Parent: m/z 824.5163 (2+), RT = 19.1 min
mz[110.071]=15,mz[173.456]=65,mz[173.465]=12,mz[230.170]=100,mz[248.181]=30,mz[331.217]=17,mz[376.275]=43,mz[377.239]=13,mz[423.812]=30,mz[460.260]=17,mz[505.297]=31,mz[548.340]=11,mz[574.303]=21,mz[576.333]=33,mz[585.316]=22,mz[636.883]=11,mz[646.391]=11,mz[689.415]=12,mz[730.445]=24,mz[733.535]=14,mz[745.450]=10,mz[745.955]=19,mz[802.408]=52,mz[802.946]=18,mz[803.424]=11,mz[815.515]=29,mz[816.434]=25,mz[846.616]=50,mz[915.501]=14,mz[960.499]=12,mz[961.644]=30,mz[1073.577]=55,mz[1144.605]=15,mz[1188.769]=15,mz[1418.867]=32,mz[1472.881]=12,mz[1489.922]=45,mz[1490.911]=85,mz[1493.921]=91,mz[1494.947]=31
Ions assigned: 230.170: whole tag, 331.217: b1, 376.275: y1, 460.260: b2, 574.303: b3, 636.883: b7++, 733.535: y2, 802.408: b5, 815.515: p-H2O++, 846.616: y3, 915.501: b6, 961.644: y4, 1188.769: y6
Rank 1: (+229.16)-TENIDIK(+229.16)K(+229.16) [0.99]
Molecular formula: C65[13C]12H133N14[15N]3O21; Calculated mass: 1647.0176 Da; Bonds covered: 7 of 7; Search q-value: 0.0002; Protein: Geranylgeranyl pyrophosphate synthase (GGPS1, O95749); Protein positions: 238-245; Taxon: Homo sapiens; Neutral mass: 1647.018 Da; Residues whose order the peaks leave open: none
Further peaks fit a co-eluting peptide: (+229.16)-FQAPSAEANQK(+229.16) (2+, m/z 824.95): 505.297: b2, 576.333: b3, 689.415: y4, 960.499: b7, 1073.577: y8

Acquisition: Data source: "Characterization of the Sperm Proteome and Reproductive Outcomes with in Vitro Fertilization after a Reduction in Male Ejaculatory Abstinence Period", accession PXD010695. The specimen is from Homo sapiens. Conditions of this sample: material: sperm from semen; clinical group: normal. The proteins had been digested by trypsin. The instrument in this experiment was Orbitrap Fusion; ions were fragmented by HCD.